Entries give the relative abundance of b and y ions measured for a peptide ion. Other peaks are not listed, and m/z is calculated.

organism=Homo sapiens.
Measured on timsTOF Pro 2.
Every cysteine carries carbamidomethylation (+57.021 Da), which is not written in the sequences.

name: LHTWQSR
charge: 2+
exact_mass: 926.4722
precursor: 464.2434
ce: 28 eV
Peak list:
251.150 284 b2
352.198 128 b3
390.210 287 y3
538.277 387 b4
576.289 390 y4
666.336 156 b5
677.337 999 y5
753.368 69 b6
814.395 109 y6

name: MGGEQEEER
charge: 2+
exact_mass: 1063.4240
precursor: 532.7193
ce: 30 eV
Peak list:
246.091 107 b3
304.162 191 y2
375.133 111 b4
433.204 169 y3
503.192 32 b5
562.247 412 y4
632.234 50 b6
690.305 529 y5
761.277 44 b7
819.348 129 y6
876.369 334 y7
933.391 999 y8

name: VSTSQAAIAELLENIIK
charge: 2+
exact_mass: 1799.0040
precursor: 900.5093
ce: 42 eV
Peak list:
487.324 344 y4
503.246 792 b5
574.283 999 b6
616.366 792 y5
645.320 792 b7
829.441 413 b9
842.535 930 y7
1042.614 896 y9

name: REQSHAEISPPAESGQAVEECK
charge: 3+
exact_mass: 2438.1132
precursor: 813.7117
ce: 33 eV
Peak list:
307.143 293 y2
414.210 56 b3
419.694 531 b7++
476.236 999 b8++
501.242 135 b4
519.752 700 b9++
565.229 141 y4
568.278 440 b10++
638.300 130 b5
652.323 271 b12++
652.793 372 y12++
664.297 56 y5
701.319 316 y13++
716.844 254 b13++
735.334 68 y6
744.835 198 y14++
760.360 169 b14++
838.380 175 b7
901.417 260 y17++
951.464 62 b8
1007.446 124 y9
1038.496 215 b9
1401.631 209 y13

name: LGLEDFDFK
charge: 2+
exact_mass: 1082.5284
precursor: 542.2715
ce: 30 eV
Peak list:
294.181 310 y2
409.208 446 y3
528.266 385 b5
556.277 425 y4
671.304 999 y5
675.335 162 b6
800.346 506 y6
913.430 385 y7
970.452 277 y8

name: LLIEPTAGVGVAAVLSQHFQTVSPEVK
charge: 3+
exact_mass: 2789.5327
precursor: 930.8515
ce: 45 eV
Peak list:
227.175 999 b2
246.181 719 y2
340.259 473 b3
469.302 333 b4
472.277 105 y4
559.309 254 y5
566.355 342 b5
738.440 202 b7
750.396 350 y13++
759.425 131 y7
795.461 210 b8
799.930 175 y14++
835.449 491 y15++
879.001 430 b18++
887.483 368 y8
949.013 657 y18++
951.551 421 b10
998.547 342 y19++
1027.057 526 y20++
1034.552 88 y9
1050.619 88 b11
1062.576 272 y21++
1113.100 88 y22++
1161.626 587 y23++
1171.611 193 y10
1226.148 184 y24++
1282.690 114 y25++
1386.701 88 y12

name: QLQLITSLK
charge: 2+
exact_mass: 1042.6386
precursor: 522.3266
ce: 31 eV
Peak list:
242.150 198 b2
260.197 414 y2
347.229 414 y3
370.208 648 b3
448.277 891 y4
561.361 639 y5
674.445 999 y6
697.424 189 b6
802.503 504 y7
897.540 270 b8
915.587 189 y8

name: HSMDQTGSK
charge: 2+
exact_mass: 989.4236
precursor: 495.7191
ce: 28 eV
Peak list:
225.098 386 b2
291.166 885 y3
356.139 318 b3
392.214 420 y4
471.166 999 b4
520.273 601 y5
599.224 125 b5
635.299 318 y6
757.293 295 b7
766.340 261 y7
844.325 272 b8
853.372 363 y8

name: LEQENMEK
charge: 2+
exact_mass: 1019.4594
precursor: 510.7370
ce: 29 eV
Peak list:
243.134 999 b2
276.155 425 y2
371.193 244 b3
407.196 425 y3
500.235 244 b4
521.239 595 y4
650.281 287 y5
778.340 691 y6
907.383 128 y7

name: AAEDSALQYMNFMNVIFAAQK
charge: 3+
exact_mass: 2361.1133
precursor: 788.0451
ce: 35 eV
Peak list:
417.246 489 y4
474.183 489 b5
545.220 255 b6
658.304 595 b7
677.398 999 y6
788.886 935 y13++
852.915 893 y14++
890.509 446 y8
1021.550 234 y9

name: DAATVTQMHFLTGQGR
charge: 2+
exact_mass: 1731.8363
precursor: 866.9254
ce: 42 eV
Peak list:
232.140 500 y2
417.220 812 y4
458.225 999 b5
518.268 603 y5
559.272 874 b6
631.352 978 y6
687.331 562 b7
778.421 812 y7
915.480 270 y8
955.430 603 b9
1046.520 500 y9
1102.499 708 b10
1174.579 562 y10
1275.626 208 y11

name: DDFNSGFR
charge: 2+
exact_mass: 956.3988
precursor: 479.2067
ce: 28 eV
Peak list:
231.061 82 b2
322.187 132 y2
378.130 48 b3
379.209 341 y3
466.241 630 y4
492.173 21 b4
579.205 82 b5
580.284 999 y5
727.352 515 y6
842.379 45 y7